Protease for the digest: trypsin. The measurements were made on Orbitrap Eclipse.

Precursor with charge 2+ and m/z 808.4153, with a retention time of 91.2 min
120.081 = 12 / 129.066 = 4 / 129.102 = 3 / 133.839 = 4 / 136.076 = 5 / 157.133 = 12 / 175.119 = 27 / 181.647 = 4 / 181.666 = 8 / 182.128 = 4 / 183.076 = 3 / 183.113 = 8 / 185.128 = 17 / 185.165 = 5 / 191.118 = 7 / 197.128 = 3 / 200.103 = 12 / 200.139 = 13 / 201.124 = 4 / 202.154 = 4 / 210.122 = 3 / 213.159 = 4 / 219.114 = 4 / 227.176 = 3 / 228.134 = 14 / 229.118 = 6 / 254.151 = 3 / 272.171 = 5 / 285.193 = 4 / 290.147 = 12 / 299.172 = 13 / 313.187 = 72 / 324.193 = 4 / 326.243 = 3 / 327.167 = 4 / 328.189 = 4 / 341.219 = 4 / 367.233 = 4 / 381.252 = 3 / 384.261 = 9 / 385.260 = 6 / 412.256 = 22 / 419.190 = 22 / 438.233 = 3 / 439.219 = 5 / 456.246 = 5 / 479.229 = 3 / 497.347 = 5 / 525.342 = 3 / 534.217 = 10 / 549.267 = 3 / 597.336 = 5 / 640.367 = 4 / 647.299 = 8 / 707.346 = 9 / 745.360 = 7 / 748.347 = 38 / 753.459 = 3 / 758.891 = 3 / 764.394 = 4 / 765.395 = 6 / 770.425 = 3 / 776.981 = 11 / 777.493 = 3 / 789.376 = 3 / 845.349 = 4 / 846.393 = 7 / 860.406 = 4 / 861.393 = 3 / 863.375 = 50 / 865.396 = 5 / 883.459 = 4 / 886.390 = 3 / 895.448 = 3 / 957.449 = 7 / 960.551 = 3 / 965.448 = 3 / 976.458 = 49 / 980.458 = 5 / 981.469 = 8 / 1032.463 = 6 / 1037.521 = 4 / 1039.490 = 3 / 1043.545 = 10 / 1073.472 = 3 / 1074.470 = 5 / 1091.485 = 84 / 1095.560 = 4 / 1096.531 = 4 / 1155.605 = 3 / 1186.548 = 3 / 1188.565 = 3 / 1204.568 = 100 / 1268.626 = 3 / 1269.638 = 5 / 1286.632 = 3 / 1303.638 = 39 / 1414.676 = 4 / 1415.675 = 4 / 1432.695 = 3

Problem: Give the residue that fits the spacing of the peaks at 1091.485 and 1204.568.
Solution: Peak-to-peak difference 113.083; matches leucine or isoleucine (L/I), residue mass 113.084.

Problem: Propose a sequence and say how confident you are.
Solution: LAQVLDIDTLDEDR (firm)

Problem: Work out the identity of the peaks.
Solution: a2 (157.133), y1 (175.119), b2 (185.128), int(VL-28) (185.165), int(AQ) (200.103), int(QV-28) (200.139), int(LD-28) (201.124), int(VL) (213.159), int(QV) (228.134), int(LD) (229.118), a3 (285.193), y2 (290.147), int(AQV) (299.172), b3 (313.187), int(VLD) (328.189), int(QVL) (341.219), a4 (384.261), b4 (412.256), y3 (419.190), int(QVLD) (456.246), a5 (497.347), b5 (525.342), y4 (534.217), b6 (640.367), y5 (647.299), y12-18^2 (707.346), y6 (748.347), y7 (863.375), y8 (976.458), y9-18 (1073.472), y9 (1091.485), y10-18 (1186.548), y10 (1204.568), y11 (1303.638), y12-17 (1414.676), y12-17 isotope (1415.675)

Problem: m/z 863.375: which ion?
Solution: m/z 863.375, ion y7, the last 7 residues (DTLDEDR), charge 1+.